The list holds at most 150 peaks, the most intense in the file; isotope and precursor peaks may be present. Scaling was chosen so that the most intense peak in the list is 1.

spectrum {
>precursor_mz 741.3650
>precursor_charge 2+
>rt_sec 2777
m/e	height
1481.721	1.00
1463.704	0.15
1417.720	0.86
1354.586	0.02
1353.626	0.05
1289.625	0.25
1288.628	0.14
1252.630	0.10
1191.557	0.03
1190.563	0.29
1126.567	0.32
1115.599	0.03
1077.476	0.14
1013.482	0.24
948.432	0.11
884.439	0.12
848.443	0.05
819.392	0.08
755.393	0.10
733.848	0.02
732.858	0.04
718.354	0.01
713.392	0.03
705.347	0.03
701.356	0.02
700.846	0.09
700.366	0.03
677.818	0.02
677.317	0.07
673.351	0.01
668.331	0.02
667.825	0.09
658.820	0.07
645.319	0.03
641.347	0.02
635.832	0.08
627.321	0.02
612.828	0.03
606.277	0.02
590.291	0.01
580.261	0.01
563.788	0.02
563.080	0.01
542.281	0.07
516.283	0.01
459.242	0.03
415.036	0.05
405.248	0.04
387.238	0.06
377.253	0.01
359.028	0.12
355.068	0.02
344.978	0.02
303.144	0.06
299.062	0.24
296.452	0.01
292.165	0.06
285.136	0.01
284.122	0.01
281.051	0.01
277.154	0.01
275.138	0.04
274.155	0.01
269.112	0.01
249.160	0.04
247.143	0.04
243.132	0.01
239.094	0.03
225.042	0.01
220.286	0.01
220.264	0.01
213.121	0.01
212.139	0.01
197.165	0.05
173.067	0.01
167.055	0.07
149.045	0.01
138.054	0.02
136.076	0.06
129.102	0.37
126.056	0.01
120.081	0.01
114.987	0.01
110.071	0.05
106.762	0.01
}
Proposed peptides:
  KYLEENVM(+15.99)RHF [99%]
Error: +1.5 ppm
Intensity explained: 54%
Bond coverage: 10 of 10
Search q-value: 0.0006
Interpreted peaks:
110.071,imm. H
120.081,imm. F
136.076,imm. Y
274.155,b2-H2O
275.138,b2-NH3
285.136,y2-H2O
292.165,b2
303.144,y2
377.253,a3
387.238,b3-H2O
405.248,b3
459.242,y3
516.283,b4-H2O
542.281,y4-CH4SO
590.291,b9^2+
606.277,y4
641.347,y5-CH4SO
645.319,b5-H2O
658.820,b10^2+
677.317,y10^2+
677.818,y10^2+ iso1
705.347,y5
732.858,parent-NH3^2+
755.393,y6-CH4SO
819.392,y6
884.439,y7-CH4SO
948.432,y7
1013.482,y8-CH4SO
1077.476,y8
1126.567,y9-CH4SO
1190.563,y9
1191.557,y9 iso1
1289.625,y10-CH4SO
1353.626,y10
1481.721,parent

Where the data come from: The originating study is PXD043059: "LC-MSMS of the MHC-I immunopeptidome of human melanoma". Species of origin: Homo sapiens. The study maps the MHC class I immunopeptidome of human melanoma to identify tumor antigens for immunotherapy. HLA class I-bound peptides were immunopurified and sequenced by LC-MS/MS, and the peptides were identified against sample-specific databases built from RNA-sequencing. The deposited runs come from several melanoma samples (cell lines or tumor tissues), each injected once or twice, with no treatment groups. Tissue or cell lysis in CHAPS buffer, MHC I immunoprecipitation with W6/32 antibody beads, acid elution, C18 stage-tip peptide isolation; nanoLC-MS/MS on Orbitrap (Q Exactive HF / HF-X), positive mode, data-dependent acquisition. Sample details: extract: MHC class I immunoprecipitated peptides. Was there a digestion step? No, the peptides were measured without protease treatment.